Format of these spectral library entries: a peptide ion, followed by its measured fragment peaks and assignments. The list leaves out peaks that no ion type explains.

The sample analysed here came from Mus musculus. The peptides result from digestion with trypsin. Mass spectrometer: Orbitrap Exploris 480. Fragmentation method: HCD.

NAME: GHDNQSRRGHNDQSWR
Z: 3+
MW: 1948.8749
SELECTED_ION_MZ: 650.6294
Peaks
110.071	40% H immonium
112.087	7% R-NH3 immonium
167.093	43% a2
175.119	26% y1
195.087	96% b2
253.094	11% int(HD)
292.105	11% b3-H2O
310.113	19% b3
344.168	6% y2-NH3
424.158	7% b4
471.710	6% y7++
559.254	11% y4-NH3
576.286	35% y4
630.300	9% b11++
631.620	16% y15+++
631.951	21% y15+++ iso1
644.627	14% precursor-H2O+++
644.953	16% precursor-NH3+++
691.316	8% y5
699.831	23% y11++
763.866	13% y12++
805.355	12% y6
812.364	7% y13-NH3++
820.884	44% y13++
869.892	21% y14-NH3++
878.400	100% y14++
999.446	11% y8
Conf.: 99%